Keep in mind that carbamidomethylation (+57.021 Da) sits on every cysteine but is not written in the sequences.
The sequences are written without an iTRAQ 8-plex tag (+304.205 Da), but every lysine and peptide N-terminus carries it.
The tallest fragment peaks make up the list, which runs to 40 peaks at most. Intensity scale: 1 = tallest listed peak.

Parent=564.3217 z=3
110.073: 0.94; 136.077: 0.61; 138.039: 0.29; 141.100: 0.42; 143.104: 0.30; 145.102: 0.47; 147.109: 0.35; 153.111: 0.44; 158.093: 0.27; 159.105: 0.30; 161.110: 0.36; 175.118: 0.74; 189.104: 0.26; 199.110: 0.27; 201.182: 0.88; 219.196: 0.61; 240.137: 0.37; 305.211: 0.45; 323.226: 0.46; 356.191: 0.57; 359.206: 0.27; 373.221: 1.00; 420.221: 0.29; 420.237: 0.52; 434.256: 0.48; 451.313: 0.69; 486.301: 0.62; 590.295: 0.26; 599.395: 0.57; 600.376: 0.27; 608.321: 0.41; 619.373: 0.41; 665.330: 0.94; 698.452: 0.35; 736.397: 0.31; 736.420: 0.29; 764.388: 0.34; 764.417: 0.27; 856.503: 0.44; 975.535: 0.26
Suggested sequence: DTSGVAGTVLIPTR 99%
Mods: only the fixed ones; Elemental formula: C66[13C]7H127N20[15N]O24; Theoretical neutral mass: 1689.9568 Da; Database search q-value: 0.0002; Precursor neutral mass: 1689.943 Da; Stretches of unproven order: T2-S3, A6-T8, P12-T13
Ions assigned: 158.093 y(1)-NH3, 175.118 y(1), 305.211 intact tag, 356.191 y(3)-NH3, 373.221 y(3), 420.237 b(1), 486.301 y(4), 599.395 y(5), 608.321 b(3), 665.330 b(4), 698.452 y(6), 764.417 b(5)

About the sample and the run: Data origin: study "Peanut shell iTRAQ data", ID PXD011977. Derived from Arachis hypogaea. Sample details: run type: fraction series; material: shell; extract: high-pH reversed-phase peptide fraction; itraq channels: mixed treatment conditions. The protein sample was treated with trypsin for digestion. The experiment used TripleTOF 5600 as its mass spectrometer.